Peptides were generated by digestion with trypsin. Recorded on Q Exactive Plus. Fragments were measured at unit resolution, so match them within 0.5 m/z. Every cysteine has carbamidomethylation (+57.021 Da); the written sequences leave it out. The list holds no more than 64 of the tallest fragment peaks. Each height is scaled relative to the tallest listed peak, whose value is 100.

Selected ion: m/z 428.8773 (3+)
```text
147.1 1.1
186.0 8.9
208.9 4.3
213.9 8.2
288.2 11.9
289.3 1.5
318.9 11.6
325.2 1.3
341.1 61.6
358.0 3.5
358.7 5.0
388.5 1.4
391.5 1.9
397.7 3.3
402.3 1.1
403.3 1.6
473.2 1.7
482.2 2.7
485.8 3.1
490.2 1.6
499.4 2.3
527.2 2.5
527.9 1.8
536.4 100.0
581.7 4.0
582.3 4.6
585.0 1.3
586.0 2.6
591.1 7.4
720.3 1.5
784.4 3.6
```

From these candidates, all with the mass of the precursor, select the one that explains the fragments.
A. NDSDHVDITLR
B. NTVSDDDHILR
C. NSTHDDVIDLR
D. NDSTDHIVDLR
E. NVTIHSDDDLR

E - NVTIHSDDDLR. Matched b and y ions per candidate: 5 for A, 5 for B, 4 for C, 5 for D and 8 for E.

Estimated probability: 0.99
Peak identities: 288.2: y2; 485.8: y8^2; 536.4: y9^2; 358.0: y9^3; 586.0: y10^2; 213.9: b2; 499.4: b9^2; 527.2: y9-H2O^2; 186.0: a2